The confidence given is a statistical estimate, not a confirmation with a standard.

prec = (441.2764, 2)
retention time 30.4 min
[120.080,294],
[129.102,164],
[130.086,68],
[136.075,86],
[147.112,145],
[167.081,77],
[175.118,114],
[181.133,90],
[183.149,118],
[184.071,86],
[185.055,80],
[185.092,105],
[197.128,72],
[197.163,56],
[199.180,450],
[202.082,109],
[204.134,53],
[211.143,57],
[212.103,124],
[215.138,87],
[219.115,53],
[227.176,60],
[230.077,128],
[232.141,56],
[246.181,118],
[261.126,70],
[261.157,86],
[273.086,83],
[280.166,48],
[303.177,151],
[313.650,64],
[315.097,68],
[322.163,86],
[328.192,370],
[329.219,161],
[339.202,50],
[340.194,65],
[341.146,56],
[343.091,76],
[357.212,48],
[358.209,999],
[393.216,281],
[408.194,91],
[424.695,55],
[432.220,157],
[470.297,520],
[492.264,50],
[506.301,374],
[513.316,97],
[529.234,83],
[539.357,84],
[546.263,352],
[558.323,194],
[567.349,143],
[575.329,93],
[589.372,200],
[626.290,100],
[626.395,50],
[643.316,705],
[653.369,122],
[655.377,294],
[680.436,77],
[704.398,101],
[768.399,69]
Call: LIPSIPGGK - 0.99
PTMs: none | Monoisotopic mass: 880.5382 Da | Error: +0.0 ppm | Intensity explained: 31% | Bond coverage: 6 of 8 | Protein: Nucleoporin NUP157 (NUP157, P40064) | Species: Saccharomyces cerevisiae | Neutral mass: 880.538 Da
Ion assignments: 358.209 -> y4, 199.180 -> a2, 328.192 -> y7++, 655.377 -> y7, 558.323 -> y6, 129.102 -> y1-H2O, 147.112 -> y1, 212.103 -> PGG internal, 261.157 -> y3, 130.086 -> y1-NH3, 227.176 -> b2, 204.134 -> y2
Probably mixed in: KVEIPLPNEAGR, 3+, precursor 441.58. Ions: 175.118 -> y1, 232.141 -> y2, 303.177 -> y3, 357.212 -> b3, 432.220 -> y4, 470.297 -> b4, 546.263 -> y5, 567.349 -> b5, 643.316 -> y6, 680.436 -> b6

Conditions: Sample species: Saccharomyces cerevisiae. Sample details: method: Orbitrap Fusion Lumos, C-terminal FLAG tag dataset. Digested with trypsin.